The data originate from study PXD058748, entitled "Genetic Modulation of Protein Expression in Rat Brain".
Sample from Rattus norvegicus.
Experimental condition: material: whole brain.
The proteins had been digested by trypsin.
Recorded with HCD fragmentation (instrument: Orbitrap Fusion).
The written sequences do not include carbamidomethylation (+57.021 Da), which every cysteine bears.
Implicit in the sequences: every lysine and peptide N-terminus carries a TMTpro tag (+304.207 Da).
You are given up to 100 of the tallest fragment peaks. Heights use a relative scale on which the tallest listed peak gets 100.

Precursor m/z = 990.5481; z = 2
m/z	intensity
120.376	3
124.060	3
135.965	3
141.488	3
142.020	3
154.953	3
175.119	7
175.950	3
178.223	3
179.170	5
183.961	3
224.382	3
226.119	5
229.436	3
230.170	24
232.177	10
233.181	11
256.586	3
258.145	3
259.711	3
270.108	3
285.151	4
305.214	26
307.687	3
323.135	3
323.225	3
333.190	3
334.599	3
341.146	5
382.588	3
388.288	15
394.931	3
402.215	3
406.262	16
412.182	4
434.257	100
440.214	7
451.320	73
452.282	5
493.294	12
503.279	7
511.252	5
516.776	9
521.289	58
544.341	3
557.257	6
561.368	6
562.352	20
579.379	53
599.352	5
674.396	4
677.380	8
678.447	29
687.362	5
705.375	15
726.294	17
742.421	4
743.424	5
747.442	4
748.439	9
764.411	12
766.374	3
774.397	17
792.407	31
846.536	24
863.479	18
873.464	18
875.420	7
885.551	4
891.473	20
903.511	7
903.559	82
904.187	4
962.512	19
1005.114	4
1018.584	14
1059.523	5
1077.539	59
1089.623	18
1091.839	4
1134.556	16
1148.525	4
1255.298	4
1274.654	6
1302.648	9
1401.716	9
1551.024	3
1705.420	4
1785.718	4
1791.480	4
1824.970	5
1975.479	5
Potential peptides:
  ESPSSVADGPAVQK (prob. 99%)
Modified residues: only the fixed ones; Monoisotopic mass: 1979.0821 Da; Error: -0.2 ppm; Observed mass: 1979.082 Da
Annotated peaks:
434.257: b1
903.559: y6
451.320: y1
1077.539: b8
521.289: b2
579.379: y2
792.407: b5
678.447: y3
305.214: cleaved tag
846.536: y5
891.473: b6
562.352: y2-17
962.512: b7
1089.623: y8
873.464: b6-18
863.479: a6
774.397: b5-18
406.262: a1
1134.556: b9
705.375: b4
1018.584: y7
764.411: a5
493.294: a2
1302.648: b11
1401.716: b12
677.380: a4
503.279: b2-18
557.257: int. PSSVAD
1274.654: a11
561.368: y2-18
687.362: b4-18
1059.523: b8-18
341.146: int. ADGP
226.119: int. GPA
270.108: int. DGP
258.145: int. SVA